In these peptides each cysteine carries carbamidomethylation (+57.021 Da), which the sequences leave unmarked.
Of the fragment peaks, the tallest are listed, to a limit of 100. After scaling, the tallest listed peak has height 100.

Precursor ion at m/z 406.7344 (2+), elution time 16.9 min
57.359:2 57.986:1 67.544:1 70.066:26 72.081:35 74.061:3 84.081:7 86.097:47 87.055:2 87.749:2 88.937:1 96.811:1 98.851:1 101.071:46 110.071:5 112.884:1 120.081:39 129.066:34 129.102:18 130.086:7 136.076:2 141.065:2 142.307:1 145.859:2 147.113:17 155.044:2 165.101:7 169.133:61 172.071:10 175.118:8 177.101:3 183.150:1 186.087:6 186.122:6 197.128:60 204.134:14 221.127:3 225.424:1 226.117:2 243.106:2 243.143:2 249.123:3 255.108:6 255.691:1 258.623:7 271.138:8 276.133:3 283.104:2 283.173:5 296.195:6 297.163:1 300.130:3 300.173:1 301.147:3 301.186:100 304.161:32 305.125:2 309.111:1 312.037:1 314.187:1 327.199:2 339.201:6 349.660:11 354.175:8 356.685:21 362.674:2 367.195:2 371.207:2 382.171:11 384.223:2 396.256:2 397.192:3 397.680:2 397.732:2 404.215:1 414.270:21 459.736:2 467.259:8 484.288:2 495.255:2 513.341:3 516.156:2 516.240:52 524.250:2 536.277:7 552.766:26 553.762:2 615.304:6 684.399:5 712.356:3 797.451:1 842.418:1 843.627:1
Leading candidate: GAGNVIPGK 99%
Mods: none
Elemental formula: C35H61N11O11
Precursor mass error: -1.2 ppm
Matched intensity: 48%
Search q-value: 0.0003
Organism: Psylliodes chrysocephalus
Precursor neutral mass: 811.454 Da
Peak assignments: 147.113 y1, 204.134 y2, 301.186 y3, 414.270 y4, 513.341 y5, 684.399 y7, 129.066 b2, 186.087 b3, 300.130 b4, 129.102 y1-H2O, 130.086 y1-NH3, 186.122 y2-H2O, 283.104 b4-NH3, 382.171 b5-NH3, 495.255 b6-NH3, 101.071 a2, 397.732 parent-H2O^2+, 172.071 int GN, 243.106 int AGN, 271.138 int GNV, 327.199 int NVI, 384.223 int GNVI, 70.066 imm(P), 72.081 imm(V), 84.081 imm(K-NH3), 86.097 imm(L/I), 87.055 imm(N)

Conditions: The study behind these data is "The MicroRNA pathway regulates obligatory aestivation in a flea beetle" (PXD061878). The origin of the sample is Psylliodes chrysocephalus. Sample conditions: material: whole body, adult females (pool of 4). For digestion, trypsin was used. Fragmentation was carried out by HCD, with Q Exactive as the instrument.